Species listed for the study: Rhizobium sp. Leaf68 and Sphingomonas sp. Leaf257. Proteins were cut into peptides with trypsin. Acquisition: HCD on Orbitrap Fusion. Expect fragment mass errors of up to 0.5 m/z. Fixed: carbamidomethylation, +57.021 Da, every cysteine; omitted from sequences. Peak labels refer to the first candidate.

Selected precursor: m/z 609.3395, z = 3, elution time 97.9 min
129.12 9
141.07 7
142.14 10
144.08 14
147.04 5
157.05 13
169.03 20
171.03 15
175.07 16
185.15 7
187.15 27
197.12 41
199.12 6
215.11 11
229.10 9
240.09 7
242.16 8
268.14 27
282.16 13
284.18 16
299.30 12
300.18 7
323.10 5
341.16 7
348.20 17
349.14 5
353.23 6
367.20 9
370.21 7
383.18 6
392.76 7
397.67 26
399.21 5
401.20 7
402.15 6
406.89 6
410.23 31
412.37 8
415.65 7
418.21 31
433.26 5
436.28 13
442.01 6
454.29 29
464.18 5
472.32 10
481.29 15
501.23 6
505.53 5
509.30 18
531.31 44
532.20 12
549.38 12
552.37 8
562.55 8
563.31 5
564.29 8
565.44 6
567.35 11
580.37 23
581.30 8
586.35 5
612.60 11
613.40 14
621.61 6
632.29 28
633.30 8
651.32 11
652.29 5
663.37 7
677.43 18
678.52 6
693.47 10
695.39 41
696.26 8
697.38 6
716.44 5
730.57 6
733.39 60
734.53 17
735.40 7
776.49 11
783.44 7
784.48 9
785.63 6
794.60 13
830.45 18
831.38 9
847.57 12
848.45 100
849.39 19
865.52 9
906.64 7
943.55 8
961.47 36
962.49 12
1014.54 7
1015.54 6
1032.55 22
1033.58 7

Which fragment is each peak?
175.07 -> y1; 418.21 -> y3; 531.31 -> y4; 632.29 -> y5; 733.39 -> y6; 367.20 -> y6²⁺; 848.45 -> y7; 961.47 -> y8; 1032.55 -> y9; 215.11 -> b2; 383.18 -> b4; 454.29 -> b5; 567.35 -> b6; 695.39 -> b7; 794.60 -> b8; 397.67 -> b8²⁺; 865.52 -> b9; 433.26 -> b9²⁺; 401.20 -> y3-NH3; 830.45 -> y7-H2O; 1014.54 -> y9-H2O; 197.12 -> b2-H2O; 268.14 -> b3-H2O; 436.28 -> b5-H2O; 549.38 -> b6-H2O; 677.43 -> b7-H2O; 776.49 -> b8-H2O; 187.15 -> a2; 532.20 -> y4 13C; 633.30 -> y5 13C; 678.52 -> b7-H2O 13C; 696.26 -> b7 13C; 734.53 -> y6 13C; 849.39 -> y7 13C; 962.49 -> y8 13C; 1033.58 -> y9 13C

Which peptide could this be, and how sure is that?
LTAPALQVAIDTTLNER
Match probability: 0.99

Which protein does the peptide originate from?
Translocation and assembly module TamB C-terminal domain-containing protein (NS258_05840, A0A147JAN9, Sphingomonas sanguinis), residues 304 to 320; number of other genes with the same peptide: 1.

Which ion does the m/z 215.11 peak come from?
That peak, m/z 215.11, is b2: the first 2 residues (LT), charge 1+.

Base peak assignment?
m/z 848.45 is due to y7, that is, the last 7 residues (DTTLNER), charge 1+.

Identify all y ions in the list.
y1, y3, y4, y5, y6, y7, y8 and y9.